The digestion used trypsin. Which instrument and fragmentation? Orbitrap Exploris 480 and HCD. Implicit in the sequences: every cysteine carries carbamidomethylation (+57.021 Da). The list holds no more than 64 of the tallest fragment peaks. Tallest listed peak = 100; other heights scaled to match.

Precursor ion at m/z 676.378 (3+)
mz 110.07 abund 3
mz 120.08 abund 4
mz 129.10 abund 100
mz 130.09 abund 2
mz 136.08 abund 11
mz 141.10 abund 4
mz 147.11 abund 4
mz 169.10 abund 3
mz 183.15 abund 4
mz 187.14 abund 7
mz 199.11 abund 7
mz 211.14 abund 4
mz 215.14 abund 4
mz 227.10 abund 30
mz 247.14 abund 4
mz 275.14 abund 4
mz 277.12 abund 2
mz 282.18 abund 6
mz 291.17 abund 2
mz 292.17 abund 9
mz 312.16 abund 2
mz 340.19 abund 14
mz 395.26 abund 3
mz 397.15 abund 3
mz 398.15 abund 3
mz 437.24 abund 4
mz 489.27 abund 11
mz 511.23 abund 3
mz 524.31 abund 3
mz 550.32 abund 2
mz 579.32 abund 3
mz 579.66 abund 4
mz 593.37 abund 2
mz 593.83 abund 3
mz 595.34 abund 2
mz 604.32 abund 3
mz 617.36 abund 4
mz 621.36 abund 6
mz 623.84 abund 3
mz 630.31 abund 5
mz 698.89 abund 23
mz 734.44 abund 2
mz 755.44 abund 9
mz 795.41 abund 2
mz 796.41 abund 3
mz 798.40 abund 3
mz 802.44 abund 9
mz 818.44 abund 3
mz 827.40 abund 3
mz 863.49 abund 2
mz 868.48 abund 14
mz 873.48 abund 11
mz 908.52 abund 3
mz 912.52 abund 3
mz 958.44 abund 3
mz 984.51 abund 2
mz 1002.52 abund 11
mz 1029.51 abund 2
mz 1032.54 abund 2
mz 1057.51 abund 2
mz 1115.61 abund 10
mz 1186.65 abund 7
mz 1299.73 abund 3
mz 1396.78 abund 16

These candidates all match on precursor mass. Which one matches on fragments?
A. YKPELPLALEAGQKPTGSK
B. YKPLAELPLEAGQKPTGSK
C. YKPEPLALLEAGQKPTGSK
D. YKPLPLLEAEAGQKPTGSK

Choose A, YKPELPLALEAGQKPTGSK. b and y ions matched: 18 for A, 12 for B, 14 for C and 10 for D.

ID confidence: 99%
What each peak is: 129.10 -> y1-H2O, 698.89 -> y14 2+, 1396.78 -> y14, 340.19 -> int. PEL, 868.48 -> y17 2+, 136.08 -> Imm-Y, 1002.52 -> y10, 873.48 -> y9, 489.27 -> y5, 1115.61 -> y11, 802.44 -> y8, 292.17 -> b2, 755.44 -> y15 2+, 1186.65 -> y12, 621.36 -> int. PELPLA, 282.18 -> int. PLA, 275.14 -> b2-NH3, 437.24 -> y9 2+, 579.66 -> y17 3+ isotope, 617.36 -> y6, 147.11 -> y1, 395.26 -> int. LPLA, 524.31 -> int. PLALE, 593.83 -> y12 2+, 579.32 -> y17 3+, 1299.73 -> y13, 912.52 -> b8, 130.09 -> y1-NH3, 984.51 -> y10-H2O, 550.32 -> int. PELPL, 291.17 -> y3, 595.34 -> int. PLALEA